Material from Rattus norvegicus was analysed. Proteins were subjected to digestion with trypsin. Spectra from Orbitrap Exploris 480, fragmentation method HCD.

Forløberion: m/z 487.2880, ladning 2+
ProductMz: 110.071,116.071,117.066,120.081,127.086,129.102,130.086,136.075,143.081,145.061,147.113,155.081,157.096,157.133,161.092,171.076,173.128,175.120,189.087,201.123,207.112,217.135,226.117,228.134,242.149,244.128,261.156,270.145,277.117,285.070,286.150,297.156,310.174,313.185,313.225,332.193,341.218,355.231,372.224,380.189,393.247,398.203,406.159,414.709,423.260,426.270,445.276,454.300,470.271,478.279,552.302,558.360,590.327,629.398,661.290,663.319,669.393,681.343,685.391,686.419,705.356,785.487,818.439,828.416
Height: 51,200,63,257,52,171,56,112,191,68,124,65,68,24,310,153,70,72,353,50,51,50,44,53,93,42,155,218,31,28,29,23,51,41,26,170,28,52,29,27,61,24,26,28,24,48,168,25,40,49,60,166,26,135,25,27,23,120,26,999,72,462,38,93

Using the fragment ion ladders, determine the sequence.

With m/z 487.2880 and charge 2+, the precursor has a neutral mass of 972.561 Da.

Reading the y ions from the C-terminus, with water plus a proton (19.018) as the start:
y1 147.113: +128.095 = K
y2 261.156: +114.043 = N
y3 332.193: +71.037 = A
y4 445.276: +113.083 = L/I
y5 558.360: +113.084 = L/I
y6 629.398: +71.038 = A
y7 686.419: +57.021 = G
y8 785.487: +99.068 = V
Last y ion to MH+: 188.08 = a gap that could be G + M, or S + T

Reading, N- to C-terminus: [188.08]VGALLANK (unresolved stretches are given as masses). L stands for leucine or isoleucine, which have the same mass.

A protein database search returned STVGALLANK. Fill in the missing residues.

ST weighs 188.080, for the gap of 188.08.
Peptide mass: 972.560 Da (calculated).

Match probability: 99%
What each peak is: 129.102 (y1-H2O), 130.086 (y1-NH3), 147.113 (y1), 157.096 (internal VG), 161.092 (a2), 171.076 (b2-H2O), 173.128 (internal TV-CO), 189.087 (b2), 201.123 (internal TV), 228.134 (internal VGA), 242.149 (internal GAL), 244.128 (y2-NH3), 261.156 (y2), 270.145 (b3-H2O), 332.193 (y3), 341.218 (internal VGAL), 355.231 (internal GALL), 393.247 (y8^2), 398.203 (b5-H2O), 445.276 (y4), 478.279 (parent-H2O^2), 558.360 (y5), 629.398 (y6), 669.393 (y7-NH3), 686.419 (y7), 785.487 (y8)